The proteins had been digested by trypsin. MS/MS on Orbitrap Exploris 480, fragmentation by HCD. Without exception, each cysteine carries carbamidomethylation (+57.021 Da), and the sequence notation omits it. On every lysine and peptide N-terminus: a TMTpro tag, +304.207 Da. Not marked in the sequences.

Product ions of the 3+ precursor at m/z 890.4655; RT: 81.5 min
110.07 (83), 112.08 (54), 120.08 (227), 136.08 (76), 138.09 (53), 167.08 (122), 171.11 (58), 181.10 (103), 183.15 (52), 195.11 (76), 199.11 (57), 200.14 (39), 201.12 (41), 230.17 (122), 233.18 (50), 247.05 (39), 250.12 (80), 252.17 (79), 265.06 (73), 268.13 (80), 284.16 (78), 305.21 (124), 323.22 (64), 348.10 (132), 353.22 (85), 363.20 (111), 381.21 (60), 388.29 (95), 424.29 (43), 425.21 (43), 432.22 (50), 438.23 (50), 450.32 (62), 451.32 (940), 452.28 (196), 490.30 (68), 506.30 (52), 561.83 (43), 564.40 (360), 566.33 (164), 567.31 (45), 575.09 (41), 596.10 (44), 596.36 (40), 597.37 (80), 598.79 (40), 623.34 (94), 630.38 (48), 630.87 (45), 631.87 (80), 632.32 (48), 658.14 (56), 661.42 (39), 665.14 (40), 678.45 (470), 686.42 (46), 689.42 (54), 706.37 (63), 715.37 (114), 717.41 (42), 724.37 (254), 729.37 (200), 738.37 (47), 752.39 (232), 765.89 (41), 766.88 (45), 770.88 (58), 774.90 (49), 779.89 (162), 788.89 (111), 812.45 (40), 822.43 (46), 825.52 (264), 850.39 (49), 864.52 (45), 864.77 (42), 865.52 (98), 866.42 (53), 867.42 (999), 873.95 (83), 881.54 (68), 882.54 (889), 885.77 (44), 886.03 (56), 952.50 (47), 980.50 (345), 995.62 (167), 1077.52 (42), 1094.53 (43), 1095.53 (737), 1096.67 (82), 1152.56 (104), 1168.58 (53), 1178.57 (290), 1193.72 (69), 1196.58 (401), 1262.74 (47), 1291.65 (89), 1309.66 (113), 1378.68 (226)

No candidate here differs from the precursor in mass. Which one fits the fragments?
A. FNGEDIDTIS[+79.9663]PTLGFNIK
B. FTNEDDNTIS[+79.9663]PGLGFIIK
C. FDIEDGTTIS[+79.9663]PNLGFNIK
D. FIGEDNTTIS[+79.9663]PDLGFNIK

Option A: FNGEDIDTIS[+79.9663]PTLGFNIK.

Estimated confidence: high, 99%
Fragment annotation: 451.32: y1 +K, 564.40: y2 +I, 678.45: y3 +N, 825.52: y4 +F, 882.54: y5 +G, 995.62: y6 +L, 1096.67: y7 +T, 1193.72: y8 +P, 597.37: y8++, 452.28: b1 +F, 566.33: b2 +N, 623.34: b3 +G, 752.39: b4 +E, 867.42: b5 +D, 980.50: b6 +I, 1095.53: b7 +D, 1196.58: b8 +T, 1309.66: b9 +I, 661.42: y3-NH3, 865.52: y5-NH3, 1262.74: y9-H3PO4, 631.87: y9-H3PO4++, 850.39: b5-NH3, 1077.52: b7-H2O, 1178.57: b8-H2O, 1291.65: b9-H2O, 1378.68: b10-H3PO4, 424.29: a1, 952.50: a6, 1168.58: a8, 171.11: int. LG, 181.10: int. PT-H2O, 199.11: int. PT, 247.05: int. S[+79.9663]P-H2O, 265.06: int. S[+79.9663]P, 432.22: int. LGFN, 120.08: Imm-F, 305.21: tag ion